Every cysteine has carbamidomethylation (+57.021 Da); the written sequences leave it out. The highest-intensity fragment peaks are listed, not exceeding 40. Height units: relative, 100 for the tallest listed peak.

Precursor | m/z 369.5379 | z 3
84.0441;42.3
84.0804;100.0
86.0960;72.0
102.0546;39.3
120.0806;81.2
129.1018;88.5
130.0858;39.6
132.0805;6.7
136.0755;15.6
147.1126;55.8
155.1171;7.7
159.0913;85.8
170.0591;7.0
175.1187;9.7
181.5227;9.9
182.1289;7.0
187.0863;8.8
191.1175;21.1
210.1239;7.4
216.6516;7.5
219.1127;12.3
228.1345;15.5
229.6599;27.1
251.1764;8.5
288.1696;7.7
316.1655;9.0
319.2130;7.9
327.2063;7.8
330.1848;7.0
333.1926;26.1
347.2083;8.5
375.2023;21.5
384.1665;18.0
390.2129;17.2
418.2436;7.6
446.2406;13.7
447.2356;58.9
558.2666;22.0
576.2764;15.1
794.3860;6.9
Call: LKAFAEGGWK, 99%
Mods: none | Monoisotopic mass: 1105.5920 Da | Intensity explained: 78% | Cleavages seen: 6 of 9 | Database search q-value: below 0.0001 | Source protein: Thioredoxin domain-containing protein (TGME49_247350, A0A125YFL4) | Position in protein: 223-232 | Protein's organism: Toxoplasma gondii
Assigned peaks:
84.0441: immonium E-H2O
84.0804: immonium K-NH3
86.0960: immonium L/I
102.0546: immonium E
120.0806: immonium F
129.1018: y1-H2O+
130.0858: y1-NH3+
147.1126: y1+
159.0913: immonium W
191.1175: int(AF-CO)
219.1127: int(AF)
316.1655: y2-NH3+
333.1926: y2+
347.2083: int(KAF)
390.2129: y3+
418.2436: int(KAFA)
447.2356: y4+
558.2666: y5-H2O+
576.2764: y5+
794.3860: y7+

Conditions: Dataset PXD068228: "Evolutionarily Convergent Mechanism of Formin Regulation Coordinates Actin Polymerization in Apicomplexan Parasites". The sample was prepared from Toxoplasma gondii ME49. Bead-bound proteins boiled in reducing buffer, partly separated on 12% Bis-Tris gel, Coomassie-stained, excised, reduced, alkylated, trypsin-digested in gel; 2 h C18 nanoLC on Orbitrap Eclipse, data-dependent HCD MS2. Sample details: strain: ME49; extract: in-gel tryptic digest. Digestion: trypsin. The mass spectrometer used for acquisition was Orbitrap Eclipse.